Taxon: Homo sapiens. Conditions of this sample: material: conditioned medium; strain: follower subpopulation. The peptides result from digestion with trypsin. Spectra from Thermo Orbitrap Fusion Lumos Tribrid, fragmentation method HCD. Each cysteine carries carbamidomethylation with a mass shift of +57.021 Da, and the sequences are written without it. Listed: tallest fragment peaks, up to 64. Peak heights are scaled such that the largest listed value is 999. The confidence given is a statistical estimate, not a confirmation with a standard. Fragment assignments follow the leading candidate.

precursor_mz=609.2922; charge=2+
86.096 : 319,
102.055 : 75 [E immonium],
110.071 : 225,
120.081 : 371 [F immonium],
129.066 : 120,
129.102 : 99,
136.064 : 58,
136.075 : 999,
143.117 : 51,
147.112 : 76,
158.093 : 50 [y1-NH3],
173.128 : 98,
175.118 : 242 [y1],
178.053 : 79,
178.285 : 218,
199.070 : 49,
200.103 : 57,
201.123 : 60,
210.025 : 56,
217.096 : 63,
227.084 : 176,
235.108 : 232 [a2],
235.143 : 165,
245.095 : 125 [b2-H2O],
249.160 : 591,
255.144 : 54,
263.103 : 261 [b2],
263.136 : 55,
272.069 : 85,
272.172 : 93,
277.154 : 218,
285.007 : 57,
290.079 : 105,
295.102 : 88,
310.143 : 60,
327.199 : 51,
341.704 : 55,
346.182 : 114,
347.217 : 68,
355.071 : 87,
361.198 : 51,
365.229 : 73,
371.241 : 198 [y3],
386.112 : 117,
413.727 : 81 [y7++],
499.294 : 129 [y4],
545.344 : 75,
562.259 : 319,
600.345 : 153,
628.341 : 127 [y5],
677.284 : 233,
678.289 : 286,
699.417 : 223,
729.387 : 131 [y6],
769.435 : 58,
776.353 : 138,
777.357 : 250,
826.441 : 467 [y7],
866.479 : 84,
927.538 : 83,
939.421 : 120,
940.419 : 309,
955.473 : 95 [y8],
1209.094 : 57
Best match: FDEPTEQPVR (prob. 0.99)
Formula: C53H80N14O19; Precursor error: -2.1 ppm; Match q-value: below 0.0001; Protein match: Jupiter microtubule associated homolog 1 (JPT1, Q9UK76); Cleavage: one end was not made by the enzyme; Residues the ladder does not order: F1-D2, P8-V9